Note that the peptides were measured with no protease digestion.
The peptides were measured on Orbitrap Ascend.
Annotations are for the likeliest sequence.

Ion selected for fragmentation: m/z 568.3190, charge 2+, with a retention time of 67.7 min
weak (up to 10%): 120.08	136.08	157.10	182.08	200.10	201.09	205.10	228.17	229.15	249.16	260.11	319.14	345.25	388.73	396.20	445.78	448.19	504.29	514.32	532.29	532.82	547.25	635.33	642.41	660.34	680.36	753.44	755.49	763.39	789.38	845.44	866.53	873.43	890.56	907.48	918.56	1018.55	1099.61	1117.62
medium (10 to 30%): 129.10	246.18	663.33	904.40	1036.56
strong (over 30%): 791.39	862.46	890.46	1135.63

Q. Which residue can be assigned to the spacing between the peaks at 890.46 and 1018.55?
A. The gap amounts to 128.09; the matching residue is lysine (K) at residue mass 128.09.

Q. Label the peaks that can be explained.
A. y2 +KV = 246.18, y3 +V = 345.25, b4 = 532.29, b5 +M = 663.33, b6 +Q = 791.39, b6^2 = 396.20, b7 +V = 890.46, b8 +K = 1018.55, y2-H2O = 228.17, y2-NH3 = 229.15, b7-NH3 = 873.43, a4 = 504.29, a5 = 635.33, a6 = 763.39, a7 = 862.46, prec = 1135.63, imm. F = 120.08

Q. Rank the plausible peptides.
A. REFVMQVKV (confidence 0.99)
Further peaks fit a co-eluting peptide: TMDELVEHY, charge 2, m/z 568.75; its peaks: y1 = 182.08, y2 = 319.14, y3 = 448.19, y4 = 547.25, y5 = 660.34, y6 = 789.38, y7 = 904.40